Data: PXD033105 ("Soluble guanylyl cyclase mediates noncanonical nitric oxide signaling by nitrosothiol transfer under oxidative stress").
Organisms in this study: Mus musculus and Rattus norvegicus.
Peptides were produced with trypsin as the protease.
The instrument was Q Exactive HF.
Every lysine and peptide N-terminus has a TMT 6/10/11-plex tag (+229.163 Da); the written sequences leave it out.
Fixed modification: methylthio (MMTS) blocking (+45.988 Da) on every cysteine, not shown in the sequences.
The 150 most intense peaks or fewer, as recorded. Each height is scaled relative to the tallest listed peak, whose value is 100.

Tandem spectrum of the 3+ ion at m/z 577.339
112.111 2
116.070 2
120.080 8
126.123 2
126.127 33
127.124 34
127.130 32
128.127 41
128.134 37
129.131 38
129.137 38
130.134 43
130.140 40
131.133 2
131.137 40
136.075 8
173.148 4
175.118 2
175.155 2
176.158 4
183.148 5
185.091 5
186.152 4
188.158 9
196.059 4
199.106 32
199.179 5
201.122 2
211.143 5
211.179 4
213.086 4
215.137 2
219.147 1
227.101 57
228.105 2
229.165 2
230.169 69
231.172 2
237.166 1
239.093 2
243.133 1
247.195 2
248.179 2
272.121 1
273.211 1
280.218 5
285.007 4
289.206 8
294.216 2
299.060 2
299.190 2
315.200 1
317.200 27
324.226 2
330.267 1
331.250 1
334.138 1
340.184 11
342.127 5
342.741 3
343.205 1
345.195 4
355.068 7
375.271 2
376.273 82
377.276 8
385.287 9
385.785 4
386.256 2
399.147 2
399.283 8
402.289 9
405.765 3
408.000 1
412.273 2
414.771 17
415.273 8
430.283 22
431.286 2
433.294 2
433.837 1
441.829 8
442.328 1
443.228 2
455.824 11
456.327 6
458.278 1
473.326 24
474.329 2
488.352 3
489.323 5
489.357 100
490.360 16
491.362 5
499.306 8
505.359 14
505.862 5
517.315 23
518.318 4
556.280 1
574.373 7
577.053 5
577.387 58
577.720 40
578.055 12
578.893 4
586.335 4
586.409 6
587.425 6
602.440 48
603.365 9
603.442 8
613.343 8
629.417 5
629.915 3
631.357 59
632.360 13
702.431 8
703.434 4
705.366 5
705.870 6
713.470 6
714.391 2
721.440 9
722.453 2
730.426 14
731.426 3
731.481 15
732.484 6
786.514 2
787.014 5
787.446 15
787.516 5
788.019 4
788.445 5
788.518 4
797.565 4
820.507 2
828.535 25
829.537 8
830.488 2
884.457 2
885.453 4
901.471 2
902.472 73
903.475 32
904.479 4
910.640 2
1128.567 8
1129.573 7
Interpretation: SLSNVGDPEIIK (almost certain, 99%)
Molecular formula: C71[13C]8H134N16[15N]2O24
Theoretical neutral mass: 1729.0027 Da
Explained intensity: 75%
Organism: Rattus norvegicus
Peak identities: 126.12 = reporter ion; 126.13 = reporter ion; 127.12 = reporter ion; 127.13 = reporter ion; 128.13 = reporter ion; 128.13 = reporter ion; 129.13 = reporter ion; 129.14 = reporter ion; 130.13 = reporter ion; 130.14 = reporter ion; 131.13 = reporter ion; 131.14 = reporter ion; 185.09 = int(DP-28); 199.11 = int(PE-28); 201.12 = int(LS); 213.09 = int(DP); 215.14 = int(EI-28); 227.10 = int(PE); 228.11 = int(PE)+i; 230.17 = tag ion; 231.17 = tag ion+i; 243.13 = int(EI); 272.12 = int(VGD); 289.21 = a1; 317.20 = b1; 340.18 = int(PEI); 342.13 = int(DPE); 376.27 = y1; 377.28 = y1+i; 399.15 = int(GDPE); 402.29 = a2; 405.77 = y5-18(2+); 412.27 = b2-18; 414.77 = y5(2+); 415.27 = y5(2+)+i; 430.28 = b2; 431.29 = b2+i; 489.32 = a3; 489.36 = y2; 490.36 = y2+i; 491.36 = y2+2i; 499.31 = b3-18; 517.32 = b3; 518.32 = b3+i; 602.44 = y3; 603.37 = a4; 603.44 = y3+i; 613.34 = b4-18; 631.36 = b4; 632.36 = b4+i; 702.43 = a5; 703.43 = a5+i; 713.47 = y4-18; 730.43 = b5; 731.43 = b5+i; 731.48 = y4; 732.48 = y4+i; 787.45 = b6; 788.45 = b6+i; 828.54 = y5; 829.54 = y5+i; 884.46 = b7-18; 885.45 = b7-17; 902.47 = b7; 903.48 = b7+i; 904.48 = b7+2i; 1128.57 = b9; 1129.57 = b9+i